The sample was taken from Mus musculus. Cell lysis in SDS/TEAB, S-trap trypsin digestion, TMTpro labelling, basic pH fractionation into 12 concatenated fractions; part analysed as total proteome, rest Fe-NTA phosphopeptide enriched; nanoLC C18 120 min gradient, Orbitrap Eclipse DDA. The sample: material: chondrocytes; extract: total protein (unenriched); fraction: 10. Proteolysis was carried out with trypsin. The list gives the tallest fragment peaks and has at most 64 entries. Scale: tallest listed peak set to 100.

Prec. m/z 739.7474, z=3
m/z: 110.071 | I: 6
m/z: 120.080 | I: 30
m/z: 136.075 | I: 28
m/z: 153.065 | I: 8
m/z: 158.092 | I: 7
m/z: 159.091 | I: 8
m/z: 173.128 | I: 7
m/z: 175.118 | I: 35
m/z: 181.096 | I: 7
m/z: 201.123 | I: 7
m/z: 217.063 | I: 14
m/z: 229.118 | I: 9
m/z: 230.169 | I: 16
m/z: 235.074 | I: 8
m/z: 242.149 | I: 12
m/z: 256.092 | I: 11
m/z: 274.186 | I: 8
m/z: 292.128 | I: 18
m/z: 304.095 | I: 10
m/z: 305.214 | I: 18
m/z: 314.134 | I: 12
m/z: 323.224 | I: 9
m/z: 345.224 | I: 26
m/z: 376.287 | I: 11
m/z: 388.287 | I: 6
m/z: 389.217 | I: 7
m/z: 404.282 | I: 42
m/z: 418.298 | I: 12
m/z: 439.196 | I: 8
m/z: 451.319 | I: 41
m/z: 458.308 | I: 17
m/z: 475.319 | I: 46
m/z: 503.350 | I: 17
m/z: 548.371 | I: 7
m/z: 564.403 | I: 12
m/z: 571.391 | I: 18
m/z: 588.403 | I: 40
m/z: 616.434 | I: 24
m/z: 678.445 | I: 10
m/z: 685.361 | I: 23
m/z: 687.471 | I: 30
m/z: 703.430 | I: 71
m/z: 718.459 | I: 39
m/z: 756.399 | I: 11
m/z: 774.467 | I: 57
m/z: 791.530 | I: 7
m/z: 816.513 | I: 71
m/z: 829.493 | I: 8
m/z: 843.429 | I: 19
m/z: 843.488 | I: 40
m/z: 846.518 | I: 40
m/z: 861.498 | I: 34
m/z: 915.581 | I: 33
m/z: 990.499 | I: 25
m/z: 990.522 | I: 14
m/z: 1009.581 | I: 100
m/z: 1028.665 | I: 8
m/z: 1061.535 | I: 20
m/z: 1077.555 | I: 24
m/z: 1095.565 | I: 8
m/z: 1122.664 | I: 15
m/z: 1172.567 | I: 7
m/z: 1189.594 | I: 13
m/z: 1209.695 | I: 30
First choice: (+304.21)-VAIDASM(+15.99)SIYQFLIAVR, probability 99%
Mods: a TMTpro tag on the N-terminus and oxidation on M7 | Calculated monoisotopic mass: 2216.2200 Da | Precursor error: +0.2 ppm | From protein: Flap endonuclease 1 (Fen1, P39749) | Protein's organism: Mus musculus
Identified fragments: imm F = 120.08, imm Y = 136.08, y1-17 = 158.09, internal SI-28 = 173.13, y1 = 175.12, internal SI = 201.12, internal SM(+15.99)-18 = 217.06, internal ID = 229.12, internal SM(+15.99) = 235.07, y2 = 274.19, internal YQ = 292.13, whole tag = 305.21, y3 = 345.22, a1 = 376.29, internal QFL = 389.22, b1 = 404.28, internal YQF = 439.20, y4 = 458.31, b2 = 475.32, y5 = 571.39, b3 = 588.40, b4 = 703.43, y6 = 718.46, b5 = 774.47, y7-17 = 829.49, b6-18 = 843.49, y7 = 846.52, b6 = 861.50, b7-18 = 990.52, y8 = 1009.58, b8-18 = 1077.56, b8 = 1095.57, y9 = 1122.66, y10 = 1209.70
Further peaks fit a co-eluting peptide: (+304.21)-VVLAEVIQAFSAPENAVR [z=3] - b2 = 503.35, b3 = 616.43, y6 = 685.36, b4 = 687.47, y7 = 756.40, b5 = 816.51, y8 = 843.43, b6 = 915.58, y9 = 990.50, b7 = 1028.67, y10 = 1061.54, y11 = 1189.59